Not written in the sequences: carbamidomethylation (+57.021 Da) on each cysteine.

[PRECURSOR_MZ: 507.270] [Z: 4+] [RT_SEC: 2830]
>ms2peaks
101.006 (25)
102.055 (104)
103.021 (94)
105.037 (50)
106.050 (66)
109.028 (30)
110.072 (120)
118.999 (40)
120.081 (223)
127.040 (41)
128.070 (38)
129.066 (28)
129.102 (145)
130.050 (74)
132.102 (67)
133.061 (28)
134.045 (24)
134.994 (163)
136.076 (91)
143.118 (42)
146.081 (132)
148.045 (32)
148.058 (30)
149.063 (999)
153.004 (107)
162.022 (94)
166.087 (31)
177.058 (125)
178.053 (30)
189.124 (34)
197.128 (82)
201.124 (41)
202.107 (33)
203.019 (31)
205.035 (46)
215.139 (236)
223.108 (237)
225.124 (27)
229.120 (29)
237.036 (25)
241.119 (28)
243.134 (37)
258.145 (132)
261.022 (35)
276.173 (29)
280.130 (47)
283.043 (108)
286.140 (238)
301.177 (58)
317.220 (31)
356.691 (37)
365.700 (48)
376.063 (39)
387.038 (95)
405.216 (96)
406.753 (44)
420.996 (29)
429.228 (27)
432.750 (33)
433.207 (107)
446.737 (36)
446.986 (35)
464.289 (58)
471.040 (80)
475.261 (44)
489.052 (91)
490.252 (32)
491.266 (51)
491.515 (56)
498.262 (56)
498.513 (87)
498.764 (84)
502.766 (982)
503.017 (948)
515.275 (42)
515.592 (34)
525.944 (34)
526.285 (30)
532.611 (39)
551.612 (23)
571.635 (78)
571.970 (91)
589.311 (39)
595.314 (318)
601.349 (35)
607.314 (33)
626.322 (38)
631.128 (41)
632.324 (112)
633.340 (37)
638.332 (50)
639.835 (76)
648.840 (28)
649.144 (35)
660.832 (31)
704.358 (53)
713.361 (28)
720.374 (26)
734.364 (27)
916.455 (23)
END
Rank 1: EIAHRFKDLGEEHFKGL
Posterior probability: 99%
Modifications: none; Theoretical neutral mass: 2025.0432 Da; Bonds covered: 11 of 16; Source protein: Albumin (ALB, P02769); Protein positions: 30-46; Residues the ladder does not order: E1-I2, R5-D8, G10-E11
Assigned peaks: a1 at 102.055; imm. H at 110.072; imm. F at 120.081; y1 at 132.102; y2 at 189.124; internal DL-28 at 201.124; a2 at 215.139; b2-18 at 225.124; internal DL at 229.120; b2 at 243.134; internal FK at 276.173; internal DLG at 286.140; y5^2 at 301.177; y3 at 317.220; y6-18^2 at 356.691; y6^2 at 365.700; b7-18^2 at 432.750; y15^4 at 446.737; y15^4 isotope at 446.986; y4 at 464.289; p-18^4 at 502.766; p-17^4 at 503.017; y9^2 at 515.275; y13^3 at 525.944; y14^3 at 571.635; y14^3 isotope at 571.970; y15^3 at 595.314; y5 at 601.349; b16^3 at 632.324; b11-18^2 at 639.835; b11^2 at 648.840; b12-18^2 at 704.358; b12^2 at 713.361; y8 at 916.455

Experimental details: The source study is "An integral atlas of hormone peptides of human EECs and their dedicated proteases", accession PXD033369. Sample organism: Homo sapiens. Lysates: urea lysis, methanol/chloroform peptide extraction; supernatants acidified. Reduction/alkylation, Oasis HLB SPE. Nano-LC C18 (Poroshell 50 cm), 95 min gradient, Orbitrap Exploris 480 DDA, stepped HCD. Sample details: genotype: CPE knockout. There was no protease digestion in this experiment. These spectra were measured on Orbitrap Exploris 480.